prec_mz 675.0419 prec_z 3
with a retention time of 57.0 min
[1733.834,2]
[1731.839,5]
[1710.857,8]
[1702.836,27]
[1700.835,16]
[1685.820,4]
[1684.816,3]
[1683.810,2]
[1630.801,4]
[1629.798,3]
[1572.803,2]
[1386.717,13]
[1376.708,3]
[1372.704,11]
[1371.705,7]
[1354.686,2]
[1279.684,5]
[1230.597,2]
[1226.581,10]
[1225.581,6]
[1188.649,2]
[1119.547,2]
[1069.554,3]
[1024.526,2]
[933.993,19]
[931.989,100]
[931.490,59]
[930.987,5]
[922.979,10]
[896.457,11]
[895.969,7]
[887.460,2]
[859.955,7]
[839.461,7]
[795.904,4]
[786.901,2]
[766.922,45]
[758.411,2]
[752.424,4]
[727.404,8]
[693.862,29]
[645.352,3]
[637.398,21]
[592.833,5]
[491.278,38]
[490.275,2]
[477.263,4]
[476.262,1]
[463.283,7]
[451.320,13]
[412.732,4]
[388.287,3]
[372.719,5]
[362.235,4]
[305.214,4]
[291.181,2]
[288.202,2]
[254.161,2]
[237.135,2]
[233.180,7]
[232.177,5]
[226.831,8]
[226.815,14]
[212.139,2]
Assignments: 305.214 (intact tag) | 362.235 (b1) | 372.719 (b4^2) | 412.732 (b5-NH3^2) | 451.320 (y1) | 463.283 (a2) | 491.278 (b2) | 592.833 (b8^2) | 637.398 (y2) | 693.862 (b10^2) | 727.404 (b4-NH3) | 752.424 (y3) | 758.411 (y10-NH3^2) | 766.922 (y10^2) | 786.901 (b11^2) | 839.461 (y4) | 1069.554 (y6) | 1279.684 (y8) | 1386.717 (b10) | 1572.803 (b11)
Peptide: [TMTpro]-GEPRPLTESDWK[TMTpro], firm, 99%
Monoisotopic mass: 2022.1031 Da; Neutral mass: 2022.104 Da

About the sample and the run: Digested with trypsin. Instrument | Orbitrap Fusion Lumos.